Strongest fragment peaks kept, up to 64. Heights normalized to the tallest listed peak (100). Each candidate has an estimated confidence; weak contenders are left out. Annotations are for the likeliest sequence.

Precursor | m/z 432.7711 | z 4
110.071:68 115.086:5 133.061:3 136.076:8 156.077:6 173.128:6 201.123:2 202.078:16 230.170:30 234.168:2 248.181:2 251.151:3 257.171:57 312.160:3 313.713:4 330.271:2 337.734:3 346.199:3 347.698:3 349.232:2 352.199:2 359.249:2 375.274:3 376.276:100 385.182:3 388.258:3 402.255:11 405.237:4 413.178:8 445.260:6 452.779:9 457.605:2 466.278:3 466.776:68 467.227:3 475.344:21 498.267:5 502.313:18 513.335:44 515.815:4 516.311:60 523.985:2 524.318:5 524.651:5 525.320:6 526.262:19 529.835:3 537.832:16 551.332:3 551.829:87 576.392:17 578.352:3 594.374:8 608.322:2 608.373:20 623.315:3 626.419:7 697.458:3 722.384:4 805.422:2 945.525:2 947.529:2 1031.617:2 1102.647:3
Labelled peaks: imm H = 110.07 | cleaved tag = 230.17 | LH internal = 251.15 | y2²⁺ = 257.17 | y3²⁺ = 313.71 | b2²⁺ = 337.73 | y4²⁺ = 349.23 | y1-NH3 = 359.25 | y1 = 376.28 | b3²⁺ = 402.26 | b4²⁺ = 466.78 | y2 = 513.34 | b5²⁺ = 516.31 | b6²⁺ = 551.83 | b7²⁺ = 608.37 | y3 = 626.42 | y4 = 697.46 | b5 = 1031.62 | b6 = 1102.65
Shortlist: {"[TMT6plex]-SK[TMT6plex]EEVALHK[TMT6plex]": "99%"}
Calculated monoisotopic mass: 1727.0550 Da | Precursor error: +0.2 ppm | Intensity explained: 69% | Cleavages seen: 7 of 8 | Precursor neutral mass: 1727.055 Da | Residues whose order the peaks leave open: S1-K2

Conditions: Source species: Chryseobacterium sp. P567. The digest was prepared with trypsin. MS instrument: Orbitrap Exploris 480 | fragmentation: HCD.